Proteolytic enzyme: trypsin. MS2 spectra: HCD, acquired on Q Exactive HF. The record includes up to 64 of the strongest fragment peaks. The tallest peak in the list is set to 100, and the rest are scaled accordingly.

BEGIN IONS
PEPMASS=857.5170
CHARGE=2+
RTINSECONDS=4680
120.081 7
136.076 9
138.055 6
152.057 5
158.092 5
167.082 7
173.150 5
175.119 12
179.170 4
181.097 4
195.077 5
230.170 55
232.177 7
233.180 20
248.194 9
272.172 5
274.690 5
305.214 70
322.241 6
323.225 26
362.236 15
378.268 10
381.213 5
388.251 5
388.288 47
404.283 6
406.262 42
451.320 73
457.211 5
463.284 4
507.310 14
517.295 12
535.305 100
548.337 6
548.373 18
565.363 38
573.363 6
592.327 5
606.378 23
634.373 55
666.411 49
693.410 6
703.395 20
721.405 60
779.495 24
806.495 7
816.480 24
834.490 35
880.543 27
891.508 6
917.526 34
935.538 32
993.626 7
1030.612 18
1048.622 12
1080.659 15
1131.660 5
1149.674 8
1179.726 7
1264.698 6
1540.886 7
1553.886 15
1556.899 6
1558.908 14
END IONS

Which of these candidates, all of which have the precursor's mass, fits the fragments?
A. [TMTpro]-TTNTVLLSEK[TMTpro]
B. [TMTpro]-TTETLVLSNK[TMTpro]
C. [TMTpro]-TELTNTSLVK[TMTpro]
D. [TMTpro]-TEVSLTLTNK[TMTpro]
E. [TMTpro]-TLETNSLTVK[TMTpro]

Answer: D
Matched b and y ions by option: 3 for A, 5 for B, 4 for C, 16 for D and 2 for E.

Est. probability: 0.99
Explained peaks:
| m/z | ion |
|---|---|
| 305.21 | intact tag |
| 378.27 | a1 |
| 406.26 | b1 |
| 451.32 | y1 |
| 507.31 | a2 |
| 517.30 | b2-18 |
| 535.31 | b2 |
| 548.34 | y2-17 |
| 565.36 | y2 |
| 606.38 | a3 |
| 634.37 | b3 |
| 666.41 | y3 |
| 693.41 | a4 |
| 703.40 | b4-18 |
| 721.41 | b4 |
| 779.50 | y4 |
| 806.50 | a5 |
| 816.48 | b5-18 |
| 834.49 | b5 |
| 880.54 | y5 |
| 917.53 | b6-18 |
| 935.54 | b6 |
| 993.63 | y6 |
| 1030.61 | b7-18 |
| 1048.62 | b7 |
| 1080.66 | y7 |
| 1131.66 | b8-18 |
| 1149.67 | b8 |
| 1179.73 | y8 |